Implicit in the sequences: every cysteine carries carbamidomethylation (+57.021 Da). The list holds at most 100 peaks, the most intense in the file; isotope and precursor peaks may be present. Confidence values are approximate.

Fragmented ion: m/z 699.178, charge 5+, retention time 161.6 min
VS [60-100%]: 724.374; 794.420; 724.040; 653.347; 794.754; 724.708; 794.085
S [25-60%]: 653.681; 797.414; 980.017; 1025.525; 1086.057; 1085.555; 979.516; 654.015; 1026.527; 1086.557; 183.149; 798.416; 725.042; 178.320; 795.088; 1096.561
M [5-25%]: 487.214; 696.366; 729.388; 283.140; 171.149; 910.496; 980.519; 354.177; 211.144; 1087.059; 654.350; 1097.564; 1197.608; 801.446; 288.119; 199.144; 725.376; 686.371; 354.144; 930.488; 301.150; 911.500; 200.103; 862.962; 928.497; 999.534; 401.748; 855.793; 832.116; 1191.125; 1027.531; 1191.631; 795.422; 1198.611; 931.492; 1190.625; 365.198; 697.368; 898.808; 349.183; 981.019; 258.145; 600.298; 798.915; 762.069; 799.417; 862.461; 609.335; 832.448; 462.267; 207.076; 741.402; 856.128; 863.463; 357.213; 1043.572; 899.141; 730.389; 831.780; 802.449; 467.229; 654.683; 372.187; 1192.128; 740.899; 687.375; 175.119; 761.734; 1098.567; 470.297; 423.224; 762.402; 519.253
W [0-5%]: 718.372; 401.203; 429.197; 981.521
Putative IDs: {"VVSTLADIEALPIPDPHKDLGYVMDAVSTIRR": 0.90}
Modified residues: none
Cleavages seen: 12 of 31
Precursor neutral mass: 3490.854 Da
Order not shown by the fragments: S3-D7, I8-E9, P14-D15, P16-H17, K18-D19, L20-D25, A26-R31
Interpreted peaks:
- 171.15: a2
- 175.12: y1
- 199.14: b2
- 401.20: int TLAD
- 401.75: y7++
- 423.22: int PIPD
- 429.20: int ADIE
- 653.35: y17+++
- 653.68: y17+++ 13C
- 654.02: y17+++ 13C2
- 654.35: y17+++ 13C3
- 686.37: b7
- 687.38: b7 13C
- 724.04: y19+++
- 724.37: y19+++ 13C
- 724.71: y19+++ 13C2
- 725.04: y19+++ 13C3
- 740.90: y13++
- 741.40: y13++ 13C
- 761.73: y20+++
- 762.07: y20+++ 13C
- 762.40: y20+++ 13C2
- 794.09: y21+++
- 794.42: y21+++ 13C
- 794.75: y21+++ 13C2
- 795.09: y21+++ 13C3
- 831.78: y22+++
- 832.12: y22+++ 13C
- 832.45: y22+++ 13C2
- 862.46: y15++
- 862.96: y15++ 13C
- 863.46: y15++ 13C2
- 928.50: b9
- 979.52: y17++
- 980.02: y17++ 13C
- 980.52: y17++ 13C2
- 981.02: y17++ 13C3
- 999.53: b10
- 1085.56: y19++
- 1086.06: y19++ 13C
- 1086.56: y19++ 13C2
- 1087.06: y19++ 13C3
- 1190.63: y21++
- 1191.13: y21++ 13C
- 1191.63: y21++ 13C2
- 1192.13: y21++ 13C3
Probable co-eluting peptide: SGLVLPALSLGLWHNFGDSTPIDTQR, charge 4, m/z 699.37; its peaks: b3 258.15, b4 357.21, b5 470.30, y4 519.25, y6 729.39

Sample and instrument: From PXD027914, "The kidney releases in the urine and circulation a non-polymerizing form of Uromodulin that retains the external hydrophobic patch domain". Experimental condition: organism: Homo sapiens; method: Orbitrap Fusion Lumos, trypsin digest, EThcD. The digesting enzyme was trypsin. Fragmentation used: HCD.